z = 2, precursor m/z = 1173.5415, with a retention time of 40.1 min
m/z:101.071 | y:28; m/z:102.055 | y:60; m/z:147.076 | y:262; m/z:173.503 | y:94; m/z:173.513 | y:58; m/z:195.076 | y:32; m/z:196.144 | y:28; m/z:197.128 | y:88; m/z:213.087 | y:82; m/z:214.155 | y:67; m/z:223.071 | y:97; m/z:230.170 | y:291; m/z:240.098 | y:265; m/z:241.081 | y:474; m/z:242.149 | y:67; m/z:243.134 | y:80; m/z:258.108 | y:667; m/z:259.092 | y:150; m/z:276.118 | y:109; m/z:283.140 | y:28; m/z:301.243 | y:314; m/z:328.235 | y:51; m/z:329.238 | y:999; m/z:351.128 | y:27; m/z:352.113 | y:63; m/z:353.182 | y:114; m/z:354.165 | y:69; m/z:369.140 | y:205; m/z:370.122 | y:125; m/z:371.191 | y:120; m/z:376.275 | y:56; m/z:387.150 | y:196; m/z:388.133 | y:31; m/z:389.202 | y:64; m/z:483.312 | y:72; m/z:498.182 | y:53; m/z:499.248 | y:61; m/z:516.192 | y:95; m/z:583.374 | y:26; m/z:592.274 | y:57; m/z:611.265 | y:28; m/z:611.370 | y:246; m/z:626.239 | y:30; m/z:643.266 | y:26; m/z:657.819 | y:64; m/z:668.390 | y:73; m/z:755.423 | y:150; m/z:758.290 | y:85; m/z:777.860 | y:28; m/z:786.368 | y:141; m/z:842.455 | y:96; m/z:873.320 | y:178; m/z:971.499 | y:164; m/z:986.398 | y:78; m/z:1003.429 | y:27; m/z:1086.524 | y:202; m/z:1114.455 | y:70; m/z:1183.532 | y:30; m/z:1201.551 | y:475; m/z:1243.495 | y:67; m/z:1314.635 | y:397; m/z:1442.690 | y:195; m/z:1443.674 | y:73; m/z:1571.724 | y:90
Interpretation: [TMT6plex]-VPGQGSSEDDLQEEEQIEQ, 0.99
Molecular formula: C93[13C]4H153N24[15N]O42; Calculated mass: 2345.0709 Da; Intensity explained: 71%; Bond coverage: 15 of 18; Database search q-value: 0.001; Protein: Secretogranin-2 (SCG2, P13521); Order taken from the database: P2-G3, E14-Q16
Identified fragments:
m/z 329.238: b1
m/z 258.108: y2-H2O
m/z 1201.551: b10
m/z 1314.635: b11
m/z 301.243: a1
m/z 230.170: intact tag
m/z 147.076: y1
m/z 611.370: b4
m/z 369.140: internal QEE-H2O
m/z 1086.524: b9
m/z 387.150: internal QEE
m/z 1442.690: b12
m/z 971.499: b8
m/z 755.423: b6
m/z 259.092: y2-NH3
m/z 370.122: internal EEE-H2O
m/z 371.191: y3-H2O
m/z 276.118: y2
m/z 842.455: b7
m/z 516.192: internal QEEE
m/z 1571.724: b13
m/z 243.134: internal IE
m/z 668.390: b5
m/z 483.312: b3
m/z 214.155: internal LQ-CO
m/z 242.149: internal LQ
m/z 389.202: y3
m/z 499.248: y4-H2O
m/z 102.055: imm(E)
m/z 388.133: internal EEE
m/z 1183.532: b10-H2O
m/z 101.071: imm(Q)
m/z 283.140: internal PGQ
m/z 583.374: a4

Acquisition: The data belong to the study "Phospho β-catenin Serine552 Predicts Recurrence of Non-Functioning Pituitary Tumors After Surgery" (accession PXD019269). Biological source: Homo sapiens. The sample: material: pituitary tumour tissue; clinical group: non-functioning pituitary tumour; extract: TiO2 phosphopeptide enrichment; tmt channels: non-invasive/non-recurrent (126), invasive (127, 129), recurrent (130); fraction: bRPLC fraction 5. The peptides result from digestion with trypsin. Data were collected with HCD fragmentation on LTQ Orbitrap.